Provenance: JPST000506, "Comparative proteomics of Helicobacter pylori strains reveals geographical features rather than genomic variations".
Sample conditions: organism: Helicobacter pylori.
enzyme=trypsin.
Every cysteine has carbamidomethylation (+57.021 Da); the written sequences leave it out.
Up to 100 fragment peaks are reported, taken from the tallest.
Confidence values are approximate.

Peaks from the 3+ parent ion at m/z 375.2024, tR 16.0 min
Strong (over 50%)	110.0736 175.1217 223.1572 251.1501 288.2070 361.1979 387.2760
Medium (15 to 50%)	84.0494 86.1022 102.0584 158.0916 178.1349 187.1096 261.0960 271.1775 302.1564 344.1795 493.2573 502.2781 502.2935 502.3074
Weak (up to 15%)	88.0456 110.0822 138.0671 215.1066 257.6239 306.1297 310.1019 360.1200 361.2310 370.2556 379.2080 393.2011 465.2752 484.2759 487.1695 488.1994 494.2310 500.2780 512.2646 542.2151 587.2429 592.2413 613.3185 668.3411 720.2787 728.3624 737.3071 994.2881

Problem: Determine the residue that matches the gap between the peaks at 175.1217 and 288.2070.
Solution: Spacing 113.0853 -> leucine or isoleucine (L/I), residue mass 113.0841.

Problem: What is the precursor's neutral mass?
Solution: Evaluating 3 × (m/z − 1.00728) gives 1122.585 Da.

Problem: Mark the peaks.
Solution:
- 175.1217: y1
- 288.2070: y2
- 387.2760: y3
- 502.2935: y4
- 251.1501: b2
- 379.2080: b3
- 493.2573: b4
- 737.3071: b6
- 158.0916: y1-NH3
- 271.1775: y2-NH3
- 613.3185: y5-H2O
- 728.3624: y6-NH3
- 361.1979: b3-H2O
- 223.1572: a2
- 110.0736: H immonium

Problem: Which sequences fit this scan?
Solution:
* HIQNEDVLR 99%

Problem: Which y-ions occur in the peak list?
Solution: y1, y2, y3 and y4.

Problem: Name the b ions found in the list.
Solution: b2, b3, b4 and b6.

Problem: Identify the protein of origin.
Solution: Pyridoxine 5'-phosphate synthase (pdxJ, Q9ZJ29, Helicobacter pylori), residues 50 to 58.

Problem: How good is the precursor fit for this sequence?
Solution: Theory gives m/z 375.2000; the error is then +6.4 ppm.